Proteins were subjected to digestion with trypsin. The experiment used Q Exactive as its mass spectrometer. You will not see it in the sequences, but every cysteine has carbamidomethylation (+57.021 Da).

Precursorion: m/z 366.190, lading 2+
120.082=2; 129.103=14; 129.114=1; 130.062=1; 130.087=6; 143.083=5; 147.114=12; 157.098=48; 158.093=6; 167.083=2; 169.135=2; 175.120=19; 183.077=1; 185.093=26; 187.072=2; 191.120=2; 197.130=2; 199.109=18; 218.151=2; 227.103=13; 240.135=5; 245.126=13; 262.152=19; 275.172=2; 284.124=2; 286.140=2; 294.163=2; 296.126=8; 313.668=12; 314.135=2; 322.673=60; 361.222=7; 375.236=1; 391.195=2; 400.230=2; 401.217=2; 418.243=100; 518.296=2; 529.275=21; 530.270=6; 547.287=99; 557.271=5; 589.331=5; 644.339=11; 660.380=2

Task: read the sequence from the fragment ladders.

The precursor has m/z 366.190 and charge 2+, which gives a neutral mass of 730.365 Da.

Starting from water plus a proton (19.018), the y series reads from the C-terminus:
y1 175.120: +156.102 = R
y2 262.152: +87.032 = S
y3 361.222: +99.070 = V
y4 418.243: +57.021 = G
y5 547.287: +129.044 = E
y6 644.339: +97.052 = P
Whole peptide (MH+) minus the last y ion: 87.03 = S

b-ion series, N-terminus onward, starting at 1.007 (a proton):
b2 185.093: +184.086 = maybe P + S; order not shown
b3 314.135: +129.042 = E

The matching peptide is SPEGVSR; 730.361 Da is its calculated mass.

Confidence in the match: firm
Identified fragments: 129.114 is imm. R, 157.098 is a2, 158.093 is y1-NH3, 167.083 is b2-H2O, 175.120 is y1, 185.093 is b2, 187.072 is internal EG, 199.109 is internal PE-CO, 227.103 is internal PE, 245.126 is y2-NH3, 262.152 is y2, 284.124 is internal PEG, 286.140 is a3, 296.126 is b3-H2O, 313.668 is y6-H2O^2+, 314.135 is b3, 322.673 is y6^2+, 361.222 is y3, 400.230 is y4-H2O, 401.217 is y4-NH3, 418.243 is y4, 529.275 is y5-H2O, 547.287 is y5, 644.339 is y6